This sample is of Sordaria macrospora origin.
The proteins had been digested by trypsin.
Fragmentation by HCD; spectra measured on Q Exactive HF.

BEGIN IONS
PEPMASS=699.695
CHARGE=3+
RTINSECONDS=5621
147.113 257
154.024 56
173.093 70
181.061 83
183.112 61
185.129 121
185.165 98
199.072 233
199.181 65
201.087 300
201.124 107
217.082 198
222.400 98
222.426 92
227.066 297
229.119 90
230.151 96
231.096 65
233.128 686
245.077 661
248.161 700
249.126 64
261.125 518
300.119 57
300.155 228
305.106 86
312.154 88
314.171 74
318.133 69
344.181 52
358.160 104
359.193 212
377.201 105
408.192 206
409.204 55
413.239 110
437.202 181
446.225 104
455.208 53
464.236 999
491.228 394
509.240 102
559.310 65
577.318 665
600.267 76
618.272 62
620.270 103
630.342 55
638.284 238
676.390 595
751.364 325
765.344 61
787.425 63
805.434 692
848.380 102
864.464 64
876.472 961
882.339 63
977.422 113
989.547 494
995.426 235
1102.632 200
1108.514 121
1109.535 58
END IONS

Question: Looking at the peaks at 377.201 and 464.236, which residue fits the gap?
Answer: Gap 87.035: serine (S), residue mass 87.032.

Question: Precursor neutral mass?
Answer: Computed: 2096.063 Da. Method: (m/z − 1.00728) × 3.

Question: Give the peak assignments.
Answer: [(147.113, "y1+"), (173.093, "int(AE-CO)"), (183.112, "int(IS-H2O)"), (185.129, "int(LA)"), (201.087, "int(AE)"), (201.124, "int(IS)"), (217.082, "a2+"), (227.066, "b2-H2O+"), (229.119, "int(DL)"), (230.151, "y2-H2O+"), (231.096, "int(TE)"), (233.128, "int(PY-CO)"), (245.077, "b2+"), (248.161, "y2+"), (261.125, "int(PY)"), (300.155, "int(AEV)"), (314.171, "int(LAE)"), (344.181, "int(TEL)"), (358.160, "b3+"), (359.193, "y3-H2O+"), (377.201, "y3+"), (408.192, "int(PYF)"), (413.239, "int(LAEV)"), (437.202, "b4-H2O+"), (446.225, "y4-H2O+"), (455.208, "b4+"), (464.236, "y4+"), (509.240, "int(PYFT)"), (559.310, "y5-H2O+"), (577.318, "y5+"), (600.267, "b5-H2O+"), (618.272, "b5+"), (638.284, "int(PYFTE)"), (676.390, "y6+"), (751.364, "int(PYFTEL)"), (765.344, "b6+"), (787.425, "y7-H2O+"), (805.434, "y7+"), (848.380, "b7-H2O+"), (876.472, "y8+"), (977.422, "b8-H2O+"), (989.547, "y9+"), (995.426, "b8+"), (1102.632, "y10+"), (1108.514, "b9+")]

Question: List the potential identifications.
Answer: EDLPYFTELLAEVISETK
Estimated confidence: confident

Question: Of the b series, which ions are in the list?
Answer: b2, b3, b4, b5, b6, b8 and b9.

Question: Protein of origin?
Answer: Cytochrome b-c1 complex subunit 2, mitochondrial (SMACR_07797, A0A8S8ZML6), residues 116 to 133.

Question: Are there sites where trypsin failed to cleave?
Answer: There are none.